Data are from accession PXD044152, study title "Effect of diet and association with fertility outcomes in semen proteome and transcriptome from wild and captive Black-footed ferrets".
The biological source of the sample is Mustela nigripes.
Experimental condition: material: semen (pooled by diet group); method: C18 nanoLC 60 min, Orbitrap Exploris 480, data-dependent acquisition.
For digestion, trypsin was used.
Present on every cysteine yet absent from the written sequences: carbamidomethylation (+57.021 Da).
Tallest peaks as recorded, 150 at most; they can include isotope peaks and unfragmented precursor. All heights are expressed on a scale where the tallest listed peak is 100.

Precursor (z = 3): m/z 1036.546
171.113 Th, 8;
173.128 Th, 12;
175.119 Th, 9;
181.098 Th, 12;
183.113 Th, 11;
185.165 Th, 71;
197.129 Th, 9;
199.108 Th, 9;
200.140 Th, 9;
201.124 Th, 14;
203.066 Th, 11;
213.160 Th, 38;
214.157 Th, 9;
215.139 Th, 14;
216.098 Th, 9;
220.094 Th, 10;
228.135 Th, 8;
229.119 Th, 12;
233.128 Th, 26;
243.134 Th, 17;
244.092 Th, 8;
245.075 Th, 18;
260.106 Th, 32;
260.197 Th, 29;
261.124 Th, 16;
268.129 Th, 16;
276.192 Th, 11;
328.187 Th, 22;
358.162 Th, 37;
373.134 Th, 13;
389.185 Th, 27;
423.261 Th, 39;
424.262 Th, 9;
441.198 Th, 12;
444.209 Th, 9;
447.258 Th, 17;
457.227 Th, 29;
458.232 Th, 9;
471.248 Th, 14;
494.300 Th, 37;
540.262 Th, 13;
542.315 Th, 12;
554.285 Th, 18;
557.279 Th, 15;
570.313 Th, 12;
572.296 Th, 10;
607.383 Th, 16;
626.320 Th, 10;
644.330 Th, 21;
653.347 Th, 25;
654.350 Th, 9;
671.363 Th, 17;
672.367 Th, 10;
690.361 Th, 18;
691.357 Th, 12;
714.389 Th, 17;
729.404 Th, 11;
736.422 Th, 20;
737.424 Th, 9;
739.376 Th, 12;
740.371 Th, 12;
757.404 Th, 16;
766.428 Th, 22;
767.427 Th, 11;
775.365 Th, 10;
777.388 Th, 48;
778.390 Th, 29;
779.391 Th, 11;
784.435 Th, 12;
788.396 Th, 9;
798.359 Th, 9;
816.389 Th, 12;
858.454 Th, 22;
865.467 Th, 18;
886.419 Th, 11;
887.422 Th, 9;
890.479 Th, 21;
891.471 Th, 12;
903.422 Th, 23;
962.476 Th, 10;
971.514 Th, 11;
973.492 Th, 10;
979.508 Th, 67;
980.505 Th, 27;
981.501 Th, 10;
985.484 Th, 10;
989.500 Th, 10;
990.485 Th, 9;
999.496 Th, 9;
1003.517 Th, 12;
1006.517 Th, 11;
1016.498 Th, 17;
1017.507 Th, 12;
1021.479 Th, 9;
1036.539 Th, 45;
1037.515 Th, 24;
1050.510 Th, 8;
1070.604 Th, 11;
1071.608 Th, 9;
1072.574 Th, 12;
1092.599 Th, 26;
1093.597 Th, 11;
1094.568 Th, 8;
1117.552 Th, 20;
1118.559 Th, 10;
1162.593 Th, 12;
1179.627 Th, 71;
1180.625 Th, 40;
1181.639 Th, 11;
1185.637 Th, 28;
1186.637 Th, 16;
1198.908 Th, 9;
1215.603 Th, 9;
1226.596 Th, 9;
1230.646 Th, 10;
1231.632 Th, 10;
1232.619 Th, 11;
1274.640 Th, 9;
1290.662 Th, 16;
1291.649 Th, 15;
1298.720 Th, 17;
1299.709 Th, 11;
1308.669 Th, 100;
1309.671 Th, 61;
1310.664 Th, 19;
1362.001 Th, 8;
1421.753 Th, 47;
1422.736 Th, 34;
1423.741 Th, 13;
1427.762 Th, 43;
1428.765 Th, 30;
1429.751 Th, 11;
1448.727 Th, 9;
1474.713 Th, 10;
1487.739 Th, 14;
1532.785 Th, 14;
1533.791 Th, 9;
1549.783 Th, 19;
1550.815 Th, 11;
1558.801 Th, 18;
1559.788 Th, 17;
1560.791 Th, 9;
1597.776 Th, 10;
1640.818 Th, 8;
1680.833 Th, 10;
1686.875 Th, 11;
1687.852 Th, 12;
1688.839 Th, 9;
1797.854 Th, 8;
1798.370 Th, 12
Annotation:
1308.67 y11
1179.63 y10
185.17 a2
979.51 y8
1309.67 y11 13C
1421.75 y12
1036.54 p(3+)
1427.76 b13
1180.63 y10 13C
423.26 y3
213.16 b2
358.16 int(LDE)
494.30 y4
260.11 int(MQ)
1428.77 b13 13C
260.20 y2
457.23 b4
1185.64 b11
980.51 y8 13C
1092.60 y9
653.35 b6-H2O
766.43 b7-H2O
328.19 b3
736.42 y6
1310.66 y11 13C2
245.08 int(DE)
865.47 y7
1558.80 b14
1298.72 b12
243.13 int(EL)
671.36 b6
714.39 b13(2+)
607.38 y5
1290.66 y11-H2O
1186.64 b11 13C
1291.65 y11-NH3
1532.79 y13-NH3
471.25 int(LDEL)
201.12 int(LS)
215.14 int(LT)
373.13 int(NEE)
542.32 a5
891.47 b16-H2O(2+)
1162.59 y20(2+)
570.31 b5
1003.52 y26(3+)
173.13 int(LS-CO)
784.44 b7
229.12 int(LD)
1686.88 b15
183.11 int(LS-H2O)
1093.60 y9 13C
1181.64 y10 13C2
1070.60 b10
767.43 b7-H2O 13C
672.37 b6 13C
962.48 y8-NH3
1680.83 y14
981.50 y8 13C2
1071.61 b10 13C
999.50 b18-H2O(2+)
458.23 b4 13C
197.13 int(LT-H2O)
444.21 int(ESLN)
200.14 int(KA)
654.35 b6-H2O 13C
1533.79 y13-NH3 13C
216.10 int(NE-CO)
424.26 y3 13C
737.42 y6 13C
228.14 int(LN)
244.09 int(NE)
Leading candidate: VLDELTLSKADLEMQIESLNEELAYLK (0.90)
Mods: none | Theoretical neutral mass: 3106.5995 Da | Bonds covered: 23 of 26 | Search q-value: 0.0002 | Neutral mass: 3106.616 Da